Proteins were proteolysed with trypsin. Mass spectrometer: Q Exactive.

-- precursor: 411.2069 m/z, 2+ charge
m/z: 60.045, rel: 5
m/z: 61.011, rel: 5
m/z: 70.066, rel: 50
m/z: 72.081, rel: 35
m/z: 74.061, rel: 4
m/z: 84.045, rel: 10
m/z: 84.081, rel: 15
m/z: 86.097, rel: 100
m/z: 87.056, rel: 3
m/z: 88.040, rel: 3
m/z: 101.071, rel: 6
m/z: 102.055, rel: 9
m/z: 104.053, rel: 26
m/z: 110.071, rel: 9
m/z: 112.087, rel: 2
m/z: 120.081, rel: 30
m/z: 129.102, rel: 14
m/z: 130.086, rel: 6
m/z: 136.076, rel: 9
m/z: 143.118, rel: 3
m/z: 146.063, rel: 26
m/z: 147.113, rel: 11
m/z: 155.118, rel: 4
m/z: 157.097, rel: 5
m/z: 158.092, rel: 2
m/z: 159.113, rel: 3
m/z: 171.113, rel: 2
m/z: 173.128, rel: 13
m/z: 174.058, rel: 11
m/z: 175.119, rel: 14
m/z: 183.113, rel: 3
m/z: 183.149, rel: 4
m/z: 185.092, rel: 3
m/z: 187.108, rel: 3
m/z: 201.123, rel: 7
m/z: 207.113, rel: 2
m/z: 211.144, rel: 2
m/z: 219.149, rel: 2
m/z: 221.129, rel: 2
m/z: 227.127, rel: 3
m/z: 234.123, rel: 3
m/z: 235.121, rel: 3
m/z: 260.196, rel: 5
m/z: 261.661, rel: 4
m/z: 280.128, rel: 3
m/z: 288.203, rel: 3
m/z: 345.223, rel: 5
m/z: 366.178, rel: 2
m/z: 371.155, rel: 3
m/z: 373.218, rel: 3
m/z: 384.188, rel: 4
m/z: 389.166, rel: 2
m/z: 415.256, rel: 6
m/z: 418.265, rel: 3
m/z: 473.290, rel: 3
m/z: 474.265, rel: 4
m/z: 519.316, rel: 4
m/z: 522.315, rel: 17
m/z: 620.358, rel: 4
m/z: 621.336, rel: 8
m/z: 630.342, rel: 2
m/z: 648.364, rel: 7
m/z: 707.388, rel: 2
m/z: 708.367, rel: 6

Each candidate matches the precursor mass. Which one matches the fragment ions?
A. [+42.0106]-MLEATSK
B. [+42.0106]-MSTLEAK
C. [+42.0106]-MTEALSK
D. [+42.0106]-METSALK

The answer is D. b and y ions matched to peaks: 3 for A, 3 for B, 4 for C and 6 for D.

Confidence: 0.99
Ion assignments: 147.113 = y1, 260.196 = y2, 418.265 = y4, 519.316 = y5, 648.364 = y6, 174.058 = b1, 129.102 = y1-18, 130.086 = y1-17, 201.123 = y4-17^2, 630.342 = y6-18, 146.063 = a1, 389.166 = int. ETSA, 60.045 = S immonium, 74.061 = T immonium, 84.045 = E-18 immonium, 84.081 = K-17 immonium, 86.097 = L/I immonium, 102.055 = E immonium, 104.053 = M immonium